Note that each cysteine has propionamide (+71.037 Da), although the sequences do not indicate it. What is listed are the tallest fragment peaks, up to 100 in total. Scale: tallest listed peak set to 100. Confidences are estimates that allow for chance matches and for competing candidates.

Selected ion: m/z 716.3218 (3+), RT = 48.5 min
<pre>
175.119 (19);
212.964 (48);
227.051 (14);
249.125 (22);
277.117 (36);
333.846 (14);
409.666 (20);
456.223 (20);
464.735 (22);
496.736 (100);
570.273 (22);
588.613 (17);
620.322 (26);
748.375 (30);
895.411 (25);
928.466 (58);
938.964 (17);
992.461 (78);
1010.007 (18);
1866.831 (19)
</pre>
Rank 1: FETGDAGASATFPM[Oxidation]QCSALR (90%)
Modified residues: oxidation on M14
Monoisotopic mass: 2145.9459 Da
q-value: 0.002
Measured neutral mass: 2145.944 Da
Specificity: one end was not made by the enzyme
Stretches of unproven order: F1-E2, T3-T11, C16-L19
Explained peaks:
175.119 y1+
249.125 a2+
277.117 b2+
464.735 y8-CH4SO++
496.736 y8++
570.273 y9++
620.322 y5+
748.375 y6+
895.411 y7+
928.466 y8-CH4SO+
992.461 y8+

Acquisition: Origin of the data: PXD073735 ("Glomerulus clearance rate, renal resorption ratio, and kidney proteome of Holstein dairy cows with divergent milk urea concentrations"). This sample is of Bos taurus origin. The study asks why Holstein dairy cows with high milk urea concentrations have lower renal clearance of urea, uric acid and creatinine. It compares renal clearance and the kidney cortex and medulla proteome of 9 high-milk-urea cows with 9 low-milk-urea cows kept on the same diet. The sample: strain: German Holstein; material: kidney cortex and medulla; medium: total mixed ration, 15% crude protein. The proteins had been digested by trypsin. Measurements were performed with Q Exactive HF as the instrument.